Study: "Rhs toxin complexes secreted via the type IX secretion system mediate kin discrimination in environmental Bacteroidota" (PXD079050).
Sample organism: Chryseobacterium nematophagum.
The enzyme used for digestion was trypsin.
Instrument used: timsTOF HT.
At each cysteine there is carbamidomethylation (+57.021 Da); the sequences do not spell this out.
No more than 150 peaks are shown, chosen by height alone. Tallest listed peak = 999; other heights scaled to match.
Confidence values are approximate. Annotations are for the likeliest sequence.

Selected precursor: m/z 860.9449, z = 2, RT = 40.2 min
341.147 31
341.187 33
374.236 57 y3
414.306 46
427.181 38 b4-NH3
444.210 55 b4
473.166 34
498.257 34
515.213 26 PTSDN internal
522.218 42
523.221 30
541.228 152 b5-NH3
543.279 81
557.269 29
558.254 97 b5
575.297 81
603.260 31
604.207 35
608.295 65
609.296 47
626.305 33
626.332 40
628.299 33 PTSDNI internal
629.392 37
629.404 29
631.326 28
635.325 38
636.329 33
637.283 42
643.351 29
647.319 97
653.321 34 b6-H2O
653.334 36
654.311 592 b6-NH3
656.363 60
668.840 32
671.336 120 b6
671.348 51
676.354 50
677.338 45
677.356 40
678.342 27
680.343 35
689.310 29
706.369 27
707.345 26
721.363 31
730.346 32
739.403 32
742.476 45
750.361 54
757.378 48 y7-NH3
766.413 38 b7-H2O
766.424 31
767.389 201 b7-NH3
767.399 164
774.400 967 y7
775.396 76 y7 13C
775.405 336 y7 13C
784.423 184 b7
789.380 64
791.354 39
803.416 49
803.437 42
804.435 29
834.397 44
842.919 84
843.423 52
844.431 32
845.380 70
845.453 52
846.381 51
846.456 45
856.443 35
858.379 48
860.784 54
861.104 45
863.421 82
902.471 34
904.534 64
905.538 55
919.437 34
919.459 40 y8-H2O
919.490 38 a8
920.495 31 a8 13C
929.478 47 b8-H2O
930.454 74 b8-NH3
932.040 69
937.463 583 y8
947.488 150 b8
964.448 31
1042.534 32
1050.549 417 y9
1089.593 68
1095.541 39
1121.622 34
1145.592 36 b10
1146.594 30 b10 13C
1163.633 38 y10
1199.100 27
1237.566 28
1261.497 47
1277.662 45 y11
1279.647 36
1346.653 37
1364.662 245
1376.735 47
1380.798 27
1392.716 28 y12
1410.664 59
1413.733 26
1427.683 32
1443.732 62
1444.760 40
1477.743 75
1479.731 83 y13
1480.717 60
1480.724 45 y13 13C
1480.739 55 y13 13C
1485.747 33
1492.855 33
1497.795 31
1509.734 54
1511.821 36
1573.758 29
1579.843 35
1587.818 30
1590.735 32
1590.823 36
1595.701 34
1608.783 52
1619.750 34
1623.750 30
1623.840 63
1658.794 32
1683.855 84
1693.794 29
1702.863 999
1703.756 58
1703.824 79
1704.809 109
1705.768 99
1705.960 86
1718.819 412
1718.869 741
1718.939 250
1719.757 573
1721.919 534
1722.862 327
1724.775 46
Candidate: QISDNLLYPTSDNIK
ID confidence: firm, 99%
Formula: C75H121N19O27
Calculated monoisotopic mass: 1719.8679 Da
Error: +4.2 ppm
Matched intensity: 34%
Species: Chryseobacterium nematophagum
Neutral mass: 1719.875 Da
Order taken from the database: Q1-I2, P9-T10, S11-D12, N13-K15